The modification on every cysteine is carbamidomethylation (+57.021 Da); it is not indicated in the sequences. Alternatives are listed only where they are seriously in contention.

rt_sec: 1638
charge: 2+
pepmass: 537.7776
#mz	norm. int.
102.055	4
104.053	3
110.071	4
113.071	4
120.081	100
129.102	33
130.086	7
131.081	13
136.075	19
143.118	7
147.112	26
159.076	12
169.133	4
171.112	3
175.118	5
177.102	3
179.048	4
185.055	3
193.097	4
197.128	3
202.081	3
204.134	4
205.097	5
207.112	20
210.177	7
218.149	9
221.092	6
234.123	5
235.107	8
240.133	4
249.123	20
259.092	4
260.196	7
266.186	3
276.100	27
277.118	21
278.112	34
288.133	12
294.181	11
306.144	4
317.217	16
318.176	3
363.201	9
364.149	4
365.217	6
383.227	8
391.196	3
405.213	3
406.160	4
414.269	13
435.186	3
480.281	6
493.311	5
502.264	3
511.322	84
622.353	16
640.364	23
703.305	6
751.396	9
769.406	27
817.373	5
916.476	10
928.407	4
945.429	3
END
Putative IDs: {"ASFEEPPVAK": 0.99}
Modifications: none | Chemical formula: C49H75N11O16 | Calculated monoisotopic mass: 1073.5393 Da | Precursor mass error: +1.2 ppm | Share of listed intensity explained: 72% | Bonds covered: 8 of 9 | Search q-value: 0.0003 | Protein: WASH complex subunit 2-like (LOC116293910, A0A6P8HXF4) | Residues: 1176-1185 | Neutral mass: 1073.541 Da | Order taken from the database: A1-S2
Matched peaks:
147.11,y1
218.15,y2
317.22,y3
414.27,y4
511.32,y5
640.36,y6
769.41,y7
916.48,y8
159.08,b2
306.14,b3
435.19,b4
129.10,y1-H2O
130.09,y1-NH3
622.35,y6-H2O
751.40,y7-H2O
288.13,b3-H2O
131.08,a2
143.12,int VA-CO
169.13,int PV-CO
171.11,int VA
197.13,int PV
207.11,int SF-CO
235.11,int SF
249.12,int FE-CO
259.09,int EE
277.12,int FE
294.18,int PPV
364.15,int SFE
365.22,int PPVA
406.16,int FEE
102.06,imm E
120.08,imm F

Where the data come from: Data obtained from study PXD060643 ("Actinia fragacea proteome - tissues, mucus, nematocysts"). The origin of the sample is Actinia fragacea. Experimental condition: extract: SDT buffer protein extract, trypsin digest. Protease: trypsin. Acquired on Q Exactive HF.